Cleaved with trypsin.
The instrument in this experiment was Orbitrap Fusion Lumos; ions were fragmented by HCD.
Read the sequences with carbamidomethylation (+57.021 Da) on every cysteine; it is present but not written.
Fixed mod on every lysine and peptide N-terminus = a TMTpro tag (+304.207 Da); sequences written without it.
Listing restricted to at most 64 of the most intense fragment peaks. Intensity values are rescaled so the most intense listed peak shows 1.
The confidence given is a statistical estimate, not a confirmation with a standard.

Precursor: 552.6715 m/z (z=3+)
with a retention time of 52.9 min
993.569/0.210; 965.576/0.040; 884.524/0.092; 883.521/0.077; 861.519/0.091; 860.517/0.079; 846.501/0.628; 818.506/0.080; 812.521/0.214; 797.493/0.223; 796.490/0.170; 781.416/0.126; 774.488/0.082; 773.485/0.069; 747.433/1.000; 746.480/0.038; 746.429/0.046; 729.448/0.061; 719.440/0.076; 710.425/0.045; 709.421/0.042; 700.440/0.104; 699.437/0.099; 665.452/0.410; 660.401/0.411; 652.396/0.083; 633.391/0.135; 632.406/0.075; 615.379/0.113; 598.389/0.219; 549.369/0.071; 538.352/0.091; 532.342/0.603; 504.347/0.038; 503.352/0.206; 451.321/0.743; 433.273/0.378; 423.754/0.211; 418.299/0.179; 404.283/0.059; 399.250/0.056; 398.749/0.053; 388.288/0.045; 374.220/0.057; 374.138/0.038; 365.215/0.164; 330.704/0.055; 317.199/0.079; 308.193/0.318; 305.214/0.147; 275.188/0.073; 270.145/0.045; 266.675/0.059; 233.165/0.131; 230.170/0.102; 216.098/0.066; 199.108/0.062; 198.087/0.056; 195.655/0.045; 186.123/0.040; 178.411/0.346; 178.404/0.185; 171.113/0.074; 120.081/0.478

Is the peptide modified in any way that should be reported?
Modifications to report: none.

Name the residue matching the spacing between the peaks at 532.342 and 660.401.
Here the gap is 128.059, a match for glutamine (Q) with its residue mass of 128.059.

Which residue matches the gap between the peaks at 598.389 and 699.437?
gap=101.048; residue=threonine (T); residue mass=101.048

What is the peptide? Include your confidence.
LNQISPTFK - confident, 99%

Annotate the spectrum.
- imm. F, 120.081
- tag ion, 305.214
- y4^2, 398.749
- b1, 418.299
- y1, 451.321
- a2, 504.347
- b2, 532.342
- y2, 598.389
- a3, 632.406
- b3, 660.401
- y3, 699.437
- b4, 773.485
- y4, 796.490
- b5, 860.517
- y5, 883.521